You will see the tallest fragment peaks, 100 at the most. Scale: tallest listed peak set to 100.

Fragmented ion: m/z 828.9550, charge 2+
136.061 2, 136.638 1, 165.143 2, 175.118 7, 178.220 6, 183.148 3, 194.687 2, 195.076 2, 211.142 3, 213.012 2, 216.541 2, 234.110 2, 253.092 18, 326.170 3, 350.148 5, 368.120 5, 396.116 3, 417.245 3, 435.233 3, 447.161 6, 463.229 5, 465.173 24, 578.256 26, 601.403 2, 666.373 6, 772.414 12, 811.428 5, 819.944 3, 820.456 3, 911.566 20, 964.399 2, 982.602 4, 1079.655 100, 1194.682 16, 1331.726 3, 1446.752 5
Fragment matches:
| m/z | ion |
|---|---|
| 175.118 | y1 |
| 601.403 | y5 |
| 911.566 | y8 |
| 982.602 | y9 |
| 1079.655 | y10 |
| 1194.682 | y11 |
| 666.373 | y12^2 |
| 772.414 | y14^2 |
| 211.142 | b2 |
| 326.170 | b3 |
| 463.229 | b4 |
| 578.256 | b5 |
| 183.148 | a2 |
| 435.233 | a4 |
| 819.944 | precursor-H2O^2 |
| 253.092 | int DH |
| 350.148 | int PDH |
| 368.120 | int DHD |
| 465.173 | int PDHD |
Best match: IPDHDPAPNVTVLLR
Posterior probability: 0.99
PTMs: none
Molecular formula: C74H121N21O22
Monoisotopic mass: 1655.8995 Da
Mass error: -2.4 ppm
Share of listed intensity explained: 84%
Bond coverage: 9 of 14
Source protein: Ribosome-binding protein 1 (RRBP1, Q9P2E9)
Protein positions: 83-97
Organism: Homo sapiens
Observed mass: 1655.895 Da
Order not shown by the fragments: P8-V10, T11-L14

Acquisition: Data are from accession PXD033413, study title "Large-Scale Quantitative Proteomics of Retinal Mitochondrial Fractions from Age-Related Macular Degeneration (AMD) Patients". The sample analysed here came from Homo sapiens. Experimental condition: material: retinal pigment epithelium, organelle-enriched fraction; clinical group: no AMD (Minnesota Grading System stage 1). Digestion was done with trypsin. Instrument: Orbitrap Fusion Lumos.